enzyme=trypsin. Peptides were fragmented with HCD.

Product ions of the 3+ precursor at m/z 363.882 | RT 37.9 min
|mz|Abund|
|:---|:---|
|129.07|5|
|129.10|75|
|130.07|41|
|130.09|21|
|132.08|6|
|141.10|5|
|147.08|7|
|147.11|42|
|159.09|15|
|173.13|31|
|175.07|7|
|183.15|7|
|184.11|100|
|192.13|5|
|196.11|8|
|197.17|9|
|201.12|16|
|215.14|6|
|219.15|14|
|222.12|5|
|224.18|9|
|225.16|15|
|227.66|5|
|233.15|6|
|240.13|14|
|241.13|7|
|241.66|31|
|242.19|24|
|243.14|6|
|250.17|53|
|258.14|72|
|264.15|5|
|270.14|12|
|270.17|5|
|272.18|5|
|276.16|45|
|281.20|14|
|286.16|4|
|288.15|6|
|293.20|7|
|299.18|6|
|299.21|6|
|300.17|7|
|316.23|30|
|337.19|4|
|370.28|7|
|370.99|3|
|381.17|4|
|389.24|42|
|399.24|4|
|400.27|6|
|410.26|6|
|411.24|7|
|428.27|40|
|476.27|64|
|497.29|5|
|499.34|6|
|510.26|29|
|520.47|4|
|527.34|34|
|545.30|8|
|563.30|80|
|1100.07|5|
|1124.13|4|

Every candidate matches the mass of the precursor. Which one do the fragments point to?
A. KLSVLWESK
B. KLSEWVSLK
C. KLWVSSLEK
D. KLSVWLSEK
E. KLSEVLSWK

(C)
b and y ions matched in the spectrum: 2 for A, 2 for B, 8 for C, 4 for D and 2 for E.

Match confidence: 99%
Explained peaks: 129.10 y1-H2O; 130.09 y1-NH3; 147.08 internal-SS-CO; 147.11 y1; 159.09 imm(W); 173.13 internal-SL-CO; 175.07 internal-SS; 201.12 internal-SL; 215.14 internal-LE-CO; 224.18 b2-H2O; 225.16 b2-NH3; 242.19 b2; 243.14 internal-LE; 258.14 y2-H2O; 272.18 internal-LW-CO; 276.16 y2; 286.16 internal-WV; 288.15 internal-SSL; 299.18 b5-NH3(2+); 300.17 internal-LW; 389.24 y3; 399.24 internal-LWV; 400.27 a3; 410.26 b3-H2O; 411.24 b3-NH3; 428.27 b3; 476.27 y4; 499.34 a4; 527.34 b4; 545.30 y5-H2O; 563.30 y5